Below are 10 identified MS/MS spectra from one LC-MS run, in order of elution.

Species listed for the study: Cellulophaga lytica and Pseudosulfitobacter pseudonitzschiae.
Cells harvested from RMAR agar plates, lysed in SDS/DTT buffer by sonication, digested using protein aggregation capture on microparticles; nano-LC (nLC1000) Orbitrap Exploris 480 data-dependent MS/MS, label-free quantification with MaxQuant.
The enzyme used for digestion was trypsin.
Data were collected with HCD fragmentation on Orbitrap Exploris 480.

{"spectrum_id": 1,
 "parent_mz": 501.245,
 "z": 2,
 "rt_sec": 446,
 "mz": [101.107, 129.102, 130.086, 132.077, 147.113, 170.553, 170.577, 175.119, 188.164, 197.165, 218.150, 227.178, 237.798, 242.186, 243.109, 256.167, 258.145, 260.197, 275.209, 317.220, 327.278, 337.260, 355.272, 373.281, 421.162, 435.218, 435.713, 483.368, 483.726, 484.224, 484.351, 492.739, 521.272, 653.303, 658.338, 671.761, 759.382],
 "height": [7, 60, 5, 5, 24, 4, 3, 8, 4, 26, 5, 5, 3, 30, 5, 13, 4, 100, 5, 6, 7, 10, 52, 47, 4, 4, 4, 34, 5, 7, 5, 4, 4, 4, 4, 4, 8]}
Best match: NQTHTAMAK 90%
Monoisotopic mass: 1000.4760 Da | Explained intensity: 26% | Backbone bonds with an ion: 6 of 8
Ions assigned:
- immonium K, 101.107
- y1-H2O, 129.102
- y1-NH3, 130.086
- y1, 147.113
- y2, 218.150
- b2, 243.109
- y8-H2O++, 435.218
- y8-NH3++, 435.713
- precursor-NH3++, 492.739
- y5, 521.272
- b6, 653.303
- y6, 658.338
- y7, 759.382

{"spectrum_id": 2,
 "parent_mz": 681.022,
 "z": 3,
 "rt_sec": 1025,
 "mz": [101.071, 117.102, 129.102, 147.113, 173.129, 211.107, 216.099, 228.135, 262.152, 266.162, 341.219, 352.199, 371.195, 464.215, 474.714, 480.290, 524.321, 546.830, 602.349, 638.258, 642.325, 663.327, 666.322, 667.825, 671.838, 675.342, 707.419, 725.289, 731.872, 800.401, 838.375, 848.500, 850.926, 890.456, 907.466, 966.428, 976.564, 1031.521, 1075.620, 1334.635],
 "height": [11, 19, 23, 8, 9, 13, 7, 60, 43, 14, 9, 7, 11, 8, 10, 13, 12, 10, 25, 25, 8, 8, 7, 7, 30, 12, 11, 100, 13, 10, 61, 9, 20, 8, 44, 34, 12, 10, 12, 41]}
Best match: VQLTHKPTGIQISC[+71.0371]SDSR 90%
Ions assigned:
- immonium Q, 101.071
- b2-NH3, 211.107
- b2, 228.135
- y2, 262.152
- internal HK, 266.162
- b3, 341.219
- internal LTH, 352.199
- y4, 464.215
- y8-H2O++, 474.714
- b11++, 602.349
- y5, 638.258
- y12++, 667.825
- precursor-NH3+++, 675.342
- b6, 707.419
- y6, 725.289
- y13++, 731.872
- y14++, 800.401
- y7, 838.375
- y15++, 850.926
- b16++, 890.456
- y16++, 907.466
- y8, 966.428
- b10, 1075.620
- y12, 1334.635

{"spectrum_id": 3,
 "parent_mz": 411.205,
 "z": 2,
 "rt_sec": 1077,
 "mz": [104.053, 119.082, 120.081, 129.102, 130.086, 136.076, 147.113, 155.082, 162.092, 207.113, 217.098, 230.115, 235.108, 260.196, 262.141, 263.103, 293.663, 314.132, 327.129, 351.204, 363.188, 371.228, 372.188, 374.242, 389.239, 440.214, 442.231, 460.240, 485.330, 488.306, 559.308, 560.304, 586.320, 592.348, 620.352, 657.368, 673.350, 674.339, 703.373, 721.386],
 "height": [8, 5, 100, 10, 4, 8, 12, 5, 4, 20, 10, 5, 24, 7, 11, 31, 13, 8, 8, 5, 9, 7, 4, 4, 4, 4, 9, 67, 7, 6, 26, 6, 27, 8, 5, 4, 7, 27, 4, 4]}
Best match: FDVPTDK 99%
Monoisotopic mass: 820.3967 Da | Explained intensity: 63% | Backbone bonds with an ion: 6 of 6
Ions assigned:
- immonium F, 120.081
- y1-H2O, 129.102
- y1-NH3, 130.086
- y1, 147.113
- a2, 235.108
- y2, 262.141
- b2, 263.103
- internal PTD, 314.132
- y3, 363.188
- y4-H2O, 442.231
- y4, 460.240
- y5, 559.308
- y6, 674.339

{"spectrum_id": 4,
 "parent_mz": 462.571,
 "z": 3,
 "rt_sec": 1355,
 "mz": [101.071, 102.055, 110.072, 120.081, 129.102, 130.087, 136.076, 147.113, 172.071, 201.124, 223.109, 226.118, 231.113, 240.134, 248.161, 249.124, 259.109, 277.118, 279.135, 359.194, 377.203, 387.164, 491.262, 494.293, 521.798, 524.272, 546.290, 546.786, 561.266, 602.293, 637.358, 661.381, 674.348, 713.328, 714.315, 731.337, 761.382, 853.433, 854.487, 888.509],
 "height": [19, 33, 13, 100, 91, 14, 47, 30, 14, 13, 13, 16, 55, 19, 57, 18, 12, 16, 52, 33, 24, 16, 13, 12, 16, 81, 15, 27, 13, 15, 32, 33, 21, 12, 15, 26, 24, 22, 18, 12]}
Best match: EFQKSELFETK 99%
Monoisotopic mass: 1384.6874 Da | Explained intensity: 64% | Backbone bonds with an ion: 8 of 10
Ions assigned:
- immonium Q, 101.071
- a1, 102.055
- immonium F, 120.081
- y1-H2O, 129.102
- y1-NH3, 130.087
- y1, 147.113
- y2, 248.161
- a2, 249.124
- b2-H2O, 259.109
- b2, 277.118
- y3-H2O, 359.194
- y3, 377.203
- b3-H2O, 387.164
- y8++, 491.262
- y4, 524.272
- y9-H2O++, 546.290
- y9-NH3++, 546.786
- b9-NH3++, 561.266
- b5-H2O, 602.293
- y5, 637.358
- b6-H2O, 731.337
- y7, 853.433

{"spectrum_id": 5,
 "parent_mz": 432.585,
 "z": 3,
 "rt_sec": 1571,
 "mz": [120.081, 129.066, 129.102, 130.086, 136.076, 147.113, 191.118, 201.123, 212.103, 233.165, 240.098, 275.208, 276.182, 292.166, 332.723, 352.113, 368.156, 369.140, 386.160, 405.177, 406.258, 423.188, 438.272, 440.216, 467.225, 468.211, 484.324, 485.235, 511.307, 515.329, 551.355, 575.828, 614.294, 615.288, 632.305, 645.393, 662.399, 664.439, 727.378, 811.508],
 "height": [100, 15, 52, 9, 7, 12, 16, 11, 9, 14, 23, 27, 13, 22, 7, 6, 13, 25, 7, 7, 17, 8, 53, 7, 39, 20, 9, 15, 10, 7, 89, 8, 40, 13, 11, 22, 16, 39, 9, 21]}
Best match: QQEVFILYKK 99%
Monoisotopic mass: 1294.7285 Da | Explained intensity: 80% | Backbone bonds with an ion: 6 of 9
Ions assigned:
- immonium F, 120.081
- y1-H2O, 129.102
- y1-NH3, 130.086
- immonium Y, 136.076
- y1, 147.113
- b2-NH3, 240.098
- y2, 275.208
- y4++, 276.182
- internal YK, 292.166
- y5++, 332.723
- b3-H2O, 368.156
- b3-NH3, 369.140
- y6++, 406.258
- y3, 438.272
- b4-H2O, 467.225
- b4-NH3, 468.211
- b4, 485.235
- y8-H2O++, 511.307
- y4, 551.355
- y9-NH3++, 575.828
- b5-H2O, 614.294
- b5, 632.305
- y5, 664.439
- b6-H2O, 727.378
- y6, 811.508

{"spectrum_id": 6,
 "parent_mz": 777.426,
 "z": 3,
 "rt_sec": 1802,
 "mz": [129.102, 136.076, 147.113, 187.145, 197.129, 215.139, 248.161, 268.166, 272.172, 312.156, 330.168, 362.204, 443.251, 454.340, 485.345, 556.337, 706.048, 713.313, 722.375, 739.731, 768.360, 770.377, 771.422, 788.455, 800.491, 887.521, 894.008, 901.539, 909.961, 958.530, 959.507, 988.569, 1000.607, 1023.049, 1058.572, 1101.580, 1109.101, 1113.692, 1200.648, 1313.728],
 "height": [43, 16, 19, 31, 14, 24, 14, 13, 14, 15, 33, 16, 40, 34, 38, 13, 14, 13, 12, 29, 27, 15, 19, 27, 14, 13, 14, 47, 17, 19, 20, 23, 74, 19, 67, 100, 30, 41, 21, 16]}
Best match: ITAEELERSQGKTVAEIINTK 99%
Monoisotopic mass: 2329.2489 Da | Explained intensity: 43% | Backbone bonds with an ion: 11 of 20
Ions assigned:
- y1-H2O, 129.102
- y1, 147.113
- a2, 187.145
- b2-H2O, 197.129
- b2, 215.139
- y2, 248.161
- b3-H2O, 268.166
- y3, 362.204
- y19+++, 706.048
- b13++, 722.375
- y20+++, 739.731
- precursor-H2O+++, 771.422
- y7, 788.455
- y8, 887.521
- y16++, 894.008
- y17++, 958.530
- y9, 988.569
- y18++, 1023.049
- y19++, 1058.572
- y20++, 1109.101

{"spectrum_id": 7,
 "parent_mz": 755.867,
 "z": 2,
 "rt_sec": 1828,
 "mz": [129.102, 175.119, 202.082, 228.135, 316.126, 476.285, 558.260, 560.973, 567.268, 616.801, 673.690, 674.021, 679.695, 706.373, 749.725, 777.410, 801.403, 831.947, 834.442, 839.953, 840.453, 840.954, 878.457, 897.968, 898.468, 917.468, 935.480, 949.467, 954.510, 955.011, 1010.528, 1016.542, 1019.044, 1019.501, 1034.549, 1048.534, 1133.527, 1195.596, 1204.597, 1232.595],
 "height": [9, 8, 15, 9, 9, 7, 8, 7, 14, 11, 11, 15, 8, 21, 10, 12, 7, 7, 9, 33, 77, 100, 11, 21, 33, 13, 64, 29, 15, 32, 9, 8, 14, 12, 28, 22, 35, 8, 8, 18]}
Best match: SNNFVDAC[+71.0371]TDLIK 90%
Ions assigned:
- y1-H2O, 129.102
- b2, 202.082
- b3, 316.126
- y7, 834.442
- y8, 949.467
- y9, 1048.534
- y10, 1195.596
Probably mixed in: LSLSREDMSNVVGTATESTIR (3+), giving y1 175.119, y4 476.285, y6 706.373, y7 777.410, y8 878.457, y9 935.480, y10 1034.549, b10 1133.527, b11 1232.595

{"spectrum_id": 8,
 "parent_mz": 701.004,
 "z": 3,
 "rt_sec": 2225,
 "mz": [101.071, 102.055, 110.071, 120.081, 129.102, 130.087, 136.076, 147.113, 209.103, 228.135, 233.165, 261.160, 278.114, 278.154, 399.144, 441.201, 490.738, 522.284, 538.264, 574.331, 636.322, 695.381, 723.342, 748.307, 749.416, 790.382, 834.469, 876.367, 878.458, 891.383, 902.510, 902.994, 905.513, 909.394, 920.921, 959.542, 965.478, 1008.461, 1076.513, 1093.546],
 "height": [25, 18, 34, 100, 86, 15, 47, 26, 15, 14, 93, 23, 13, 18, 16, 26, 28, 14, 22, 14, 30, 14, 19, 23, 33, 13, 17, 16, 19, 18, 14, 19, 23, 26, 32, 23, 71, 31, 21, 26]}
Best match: FISC[+71.0371]HSYVQSEINMLMK 90%
Ions assigned:
- immonium Q, 101.071
- immonium E, 102.055
- immonium H, 110.071
- immonium F, 120.081
- y1-H2O, 129.102
- y1-NH3, 130.087
- immonium Y, 136.076
- y1, 147.113
- internal VQ, 228.135
- a2, 233.165
- b2, 261.160
- y2, 278.154
- internal SC[+71.0371]H, 399.144
- y4, 522.284
- y9-H2O++, 538.264
- y5, 636.322
- y6, 749.416
- y13++, 790.382
- y7, 878.458
- b7-H2O, 891.383
- b7, 909.394
- y15++, 920.921
- y8, 965.478
- b8, 1008.461
- y9-NH3, 1076.513
- y9, 1093.546

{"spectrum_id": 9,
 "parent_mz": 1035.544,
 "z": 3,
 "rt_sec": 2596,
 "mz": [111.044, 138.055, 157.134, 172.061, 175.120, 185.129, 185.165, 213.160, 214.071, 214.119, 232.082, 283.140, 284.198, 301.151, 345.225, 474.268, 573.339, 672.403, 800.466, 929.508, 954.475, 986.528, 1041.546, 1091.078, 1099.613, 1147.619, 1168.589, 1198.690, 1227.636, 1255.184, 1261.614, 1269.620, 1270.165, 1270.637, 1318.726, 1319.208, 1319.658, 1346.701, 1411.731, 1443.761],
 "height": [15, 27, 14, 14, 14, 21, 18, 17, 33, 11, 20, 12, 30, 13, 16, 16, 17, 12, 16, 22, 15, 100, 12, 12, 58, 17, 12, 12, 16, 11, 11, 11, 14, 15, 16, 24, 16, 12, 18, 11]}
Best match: VNSISNITVKYNTEVDEVLGEQVVEGLR 90%
Monoisotopic mass: 3103.6037 Da | Explained intensity: 46% | Backbone bonds with an ion: 12 of 27
Ions assigned:
- y1, 175.120
- internal VL-CO, 185.165
- internal VL, 213.160
- b2, 214.119
- b3-H2O, 283.140
- b3, 301.151
- y3, 345.225
- y4, 474.268
- y5, 573.339
- y6, 672.403
- y7, 800.466
- y8, 929.508
- y9, 986.528
- y10, 1099.613
- y11, 1198.690

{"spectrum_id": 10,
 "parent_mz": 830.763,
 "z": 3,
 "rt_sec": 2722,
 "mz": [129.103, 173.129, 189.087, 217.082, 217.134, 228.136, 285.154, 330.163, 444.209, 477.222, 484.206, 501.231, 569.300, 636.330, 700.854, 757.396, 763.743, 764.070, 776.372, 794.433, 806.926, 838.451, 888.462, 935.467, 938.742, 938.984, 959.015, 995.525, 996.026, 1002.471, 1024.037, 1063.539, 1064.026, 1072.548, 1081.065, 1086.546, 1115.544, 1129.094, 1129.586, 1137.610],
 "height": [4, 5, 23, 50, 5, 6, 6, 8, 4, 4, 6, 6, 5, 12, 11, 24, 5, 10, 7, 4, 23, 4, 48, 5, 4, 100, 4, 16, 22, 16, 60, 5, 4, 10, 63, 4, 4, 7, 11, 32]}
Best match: SELNGLTYVLERLPEGIEQC[+71.0371]R 90%
Ions assigned:
- a2, 189.087
- b2, 217.082
- internal LN, 228.136
- internal LNG, 285.154
- b3, 330.163
- b4, 444.209
- y3, 477.222
- b5-NH3, 484.206
- b5, 501.231
- y10++, 636.330
- y11++, 700.854
- y12++, 757.396
- y6, 776.372
- y13++, 806.926
- y14++, 888.462
- y15++, 938.984
- y16++, 995.525
- y16++ isotope, 996.026
- y8, 1002.471
- y17++, 1024.037
- y18++, 1081.065
- y9, 1115.544
- y19-NH3++, 1129.094
- y19-NH3++ isotope, 1129.586
- y19++, 1137.610